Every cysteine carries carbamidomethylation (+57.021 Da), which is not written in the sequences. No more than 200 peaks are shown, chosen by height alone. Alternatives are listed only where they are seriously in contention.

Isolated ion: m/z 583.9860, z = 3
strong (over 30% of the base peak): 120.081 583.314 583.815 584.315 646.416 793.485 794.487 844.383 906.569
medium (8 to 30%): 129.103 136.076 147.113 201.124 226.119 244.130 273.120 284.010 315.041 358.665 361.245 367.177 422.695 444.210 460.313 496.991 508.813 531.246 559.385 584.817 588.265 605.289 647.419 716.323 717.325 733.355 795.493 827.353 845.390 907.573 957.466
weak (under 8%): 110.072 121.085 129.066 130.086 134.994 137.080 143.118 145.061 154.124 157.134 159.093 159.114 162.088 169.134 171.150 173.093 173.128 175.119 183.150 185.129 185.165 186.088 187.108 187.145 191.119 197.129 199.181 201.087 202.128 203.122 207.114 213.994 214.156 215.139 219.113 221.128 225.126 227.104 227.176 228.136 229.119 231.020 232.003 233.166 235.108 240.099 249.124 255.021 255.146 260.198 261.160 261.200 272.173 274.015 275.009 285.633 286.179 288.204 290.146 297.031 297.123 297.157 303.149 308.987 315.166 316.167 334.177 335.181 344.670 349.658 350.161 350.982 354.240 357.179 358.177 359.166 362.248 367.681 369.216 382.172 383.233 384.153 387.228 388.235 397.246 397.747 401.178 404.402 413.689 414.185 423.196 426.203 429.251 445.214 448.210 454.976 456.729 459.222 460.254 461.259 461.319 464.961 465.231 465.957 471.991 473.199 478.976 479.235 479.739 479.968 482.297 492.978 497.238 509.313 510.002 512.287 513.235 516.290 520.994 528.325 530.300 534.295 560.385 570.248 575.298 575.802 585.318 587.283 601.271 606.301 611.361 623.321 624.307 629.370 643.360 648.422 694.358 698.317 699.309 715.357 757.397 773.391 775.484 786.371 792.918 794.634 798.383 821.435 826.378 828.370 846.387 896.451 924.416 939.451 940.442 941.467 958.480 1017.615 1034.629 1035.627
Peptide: DKAESGQQLFSVVTLK
Estimated probability: 0.99
Monoisotopic mass: 1748.9309 Da
Error: +3.0 ppm
Share of listed intensity explained: 60%
Backbone bonds with an ion: 14 of 15
Source protein: Protocadherin Fat 3 (FAT3, Q8TDW7)
Protein positions: 908-923
Protein's organism: Homo sapiens
Observed mass: 1748.936 Da
Order not fixed by the main ion series: D1-K2
Peak annotations:
120.081: imm. F
121.085: imm. F 13C
129.103: y1-H2O
130.086: y1-NH3
145.061: internal SG
147.113: y1
159.114: internal SV-CO
173.093: internal AE-CO
173.128: internal VT-CO
186.088: internal GQ
187.108: internal SV
187.145: internal TL-CO
197.129: internal TL-H2O
201.087: internal AE
201.124: internal VT
202.128: internal VT 13C
207.114: internal FS-CO
215.139: internal TL
226.119: b2-H2O
227.104: b2-NH3
233.166: internal LF-CO
235.108: internal FS
244.130: b2
260.198: y2
261.160: internal LF
261.200: y2 13C
273.120: internal SGQ
285.633: b6-H2O 2+
286.179: internal SVV
297.157: b3-H2O
315.166: b3
316.167: internal FSV-H2O
334.177: internal FSV
349.658: b7-H2O 2+
350.161: b7-H2O 2+ 13C
358.665: b7 2+
359.166: b7 2+ 13C
361.245: y3
362.248: y3 13C
387.228: internal SVVT
397.246: y7 2+
397.747: y7 2+ 13C
401.178: internal SGQQ
413.689: b8-H2O 2+
414.185: b8-NH3 2+
422.695: b8 2+
423.196: b8 2+ 13C
426.203: b4-H2O
444.210: b4
445.214: b4 13C
460.313: y4
461.319: y4 13C
479.235: b9 2+
479.739: b9 2+ 13C
508.813: y9-H2O 2+
509.313: y9-H2O 2+ 13C
513.235: b5-H2O
531.246: b5
559.385: y5
560.385: y5 13C
587.283: b11-H2O 2+
588.265: b6
646.416: y6
647.419: y6 13C
648.422: y6 13C2
698.317: b7-H2O
716.323: b7
717.325: b7 13C
793.485: y7
794.487: y7 13C
795.493: y7 13C2
826.378: b8-H2O
827.353: b8-NH3
844.383: b8
845.390: b8 13C
846.387: b8 13C2
906.569: y8
907.573: y8 13C
939.451: b9-H2O
940.442: b9-NH3
957.466: b9
1034.629: y9
1035.627: y9 13C

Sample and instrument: The sample was taken from Homo sapiens. Digestion protease: trypsin. How were the ions fragmented? By HCD.